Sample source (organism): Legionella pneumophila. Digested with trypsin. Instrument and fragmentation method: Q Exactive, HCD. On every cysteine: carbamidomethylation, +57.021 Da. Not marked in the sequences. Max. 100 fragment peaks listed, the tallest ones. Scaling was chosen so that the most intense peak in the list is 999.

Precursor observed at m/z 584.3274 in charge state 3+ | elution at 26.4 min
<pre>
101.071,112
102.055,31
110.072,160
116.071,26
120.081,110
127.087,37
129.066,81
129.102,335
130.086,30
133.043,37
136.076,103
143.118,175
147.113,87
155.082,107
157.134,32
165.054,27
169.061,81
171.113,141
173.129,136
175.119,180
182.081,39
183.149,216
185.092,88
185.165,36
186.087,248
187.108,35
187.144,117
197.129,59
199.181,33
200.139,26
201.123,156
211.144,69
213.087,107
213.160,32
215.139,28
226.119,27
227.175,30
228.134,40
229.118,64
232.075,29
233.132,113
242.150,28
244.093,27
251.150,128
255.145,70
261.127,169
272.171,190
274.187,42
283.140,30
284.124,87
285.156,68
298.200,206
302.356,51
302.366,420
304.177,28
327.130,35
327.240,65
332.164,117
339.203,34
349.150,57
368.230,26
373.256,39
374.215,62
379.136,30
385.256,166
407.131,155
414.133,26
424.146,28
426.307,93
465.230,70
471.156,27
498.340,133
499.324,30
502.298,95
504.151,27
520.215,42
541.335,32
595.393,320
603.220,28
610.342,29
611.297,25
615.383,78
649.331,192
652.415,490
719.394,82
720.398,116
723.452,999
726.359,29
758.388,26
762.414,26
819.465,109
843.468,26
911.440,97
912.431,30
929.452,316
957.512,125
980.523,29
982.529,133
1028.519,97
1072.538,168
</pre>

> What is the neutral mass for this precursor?
1749.960 Da, which is the difference m/z − 1.00728 multiplied by 3.

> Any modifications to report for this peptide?
No, none to report.

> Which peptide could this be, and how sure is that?
KVVVDCGNGVAGPIIPR [confident]

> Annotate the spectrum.
ion	m/z
immonium C(cam)	133.043
y1	175.119
b2-NH3	211.144
internal AGP	226.119
internal GVA	228.134
y2-NH3	255.145
y2	272.171
internal GVAG	285.156
y5^2+	298.200
b3	327.240
internal AGPI	339.203
y3-NH3	368.230
y3	385.256
b4	426.307
b9^2+	465.230
y4	498.340
b5	541.335
y5	595.393
y6	652.415
y7	723.452
b7	758.388
b9-H2O	911.440
b9-NH3	912.431
b9	929.452
b10	1028.519

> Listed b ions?
b3, b4, b5, b7, b9 and b10.

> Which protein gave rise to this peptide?
phosphomannomutase (manB, A0A378KB27), residues 173 to 189; the same sequence is also encoded elsewhere (other genes: 3).

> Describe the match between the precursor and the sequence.
m/z calculated: 584.3259. Resulting error: +2.5 ppm.